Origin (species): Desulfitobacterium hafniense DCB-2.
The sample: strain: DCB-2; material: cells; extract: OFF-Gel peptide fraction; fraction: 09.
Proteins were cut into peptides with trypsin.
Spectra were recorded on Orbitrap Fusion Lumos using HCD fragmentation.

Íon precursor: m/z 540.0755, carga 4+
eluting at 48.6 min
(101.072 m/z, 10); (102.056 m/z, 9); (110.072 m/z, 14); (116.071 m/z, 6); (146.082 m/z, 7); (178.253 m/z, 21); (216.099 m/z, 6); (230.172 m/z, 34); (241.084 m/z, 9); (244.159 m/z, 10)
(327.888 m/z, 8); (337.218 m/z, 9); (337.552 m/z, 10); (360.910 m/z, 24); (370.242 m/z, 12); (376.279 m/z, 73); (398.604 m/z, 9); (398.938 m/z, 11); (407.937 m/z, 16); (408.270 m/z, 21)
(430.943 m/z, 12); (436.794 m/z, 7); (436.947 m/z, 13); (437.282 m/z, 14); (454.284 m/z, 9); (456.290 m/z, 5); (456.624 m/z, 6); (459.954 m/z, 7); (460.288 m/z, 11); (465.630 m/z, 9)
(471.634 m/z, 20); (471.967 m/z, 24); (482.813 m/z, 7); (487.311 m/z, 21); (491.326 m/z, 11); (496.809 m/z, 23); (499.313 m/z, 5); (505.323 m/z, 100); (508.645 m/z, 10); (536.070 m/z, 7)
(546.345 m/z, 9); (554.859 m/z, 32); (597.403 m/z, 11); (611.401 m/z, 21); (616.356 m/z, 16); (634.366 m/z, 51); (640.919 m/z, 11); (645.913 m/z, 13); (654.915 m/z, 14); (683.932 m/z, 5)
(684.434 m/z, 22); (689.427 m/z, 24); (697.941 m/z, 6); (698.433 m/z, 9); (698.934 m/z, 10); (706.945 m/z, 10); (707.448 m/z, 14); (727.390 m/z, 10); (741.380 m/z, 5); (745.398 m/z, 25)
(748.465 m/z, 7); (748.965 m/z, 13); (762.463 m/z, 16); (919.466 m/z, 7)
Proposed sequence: (tmt)-K(tmt)REHVLSSQEEK(tmt)
Assignment confidence: confident
Could also be: none
PTMs: a TMT 6/10/11-plex tag on the N-terminus, a TMT 6/10/11-plex tag on K1 and a TMT 6/10/11-plex tag on K12 | Calculated monoisotopic mass: 2156.2522 Da | Bond coverage: 9 of 11 | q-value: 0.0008 | From protein: Oligopeptidase F (Dhaf_3050, B8G012) | Position in protein: 148-159 | Taxon: Desulfitobacterium hafniense | Precursor neutral mass: 2156.273 Da | Order not fixed by the main ion series: K1-E3
Fragment assignments:
- 101.072: immonium Q
- 102.056: immonium E
- 110.072: immonium H
- 216.099: internal SQ
- 230.172: tag ion
- 244.159: y(2)-H2O++
- 337.218: b(4)+++
- 337.552: b(4)+++ M+1
- 370.242: b(5)+++
- 376.279: y(1)
- 407.937: b(6)+++
- 408.270: b(6)+++ M+1
- 436.794: b(3)++
- 436.947: b(7)+++
- 437.282: b(7)+++ M+1
- 487.311: y(2)-H2O
- 496.809: b(4)-NH3++
- 505.323: y(2)
- 508.645: b(9)+++
- 546.345: b(5)-NH3++
- 554.859: b(5)++
- 611.401: b(6)++
- 616.356: y(3)-H2O
- 634.366: y(3)
- 645.913: b(7)-H2O++
- 654.915: b(7)++
- 689.427: b(8)-H2O++
- 698.433: b(8)++
- 698.934: b(8)++ M+1
- 745.398: y(4)-NH3
- 762.463: b(9)++
- 919.466: y(6)-NH3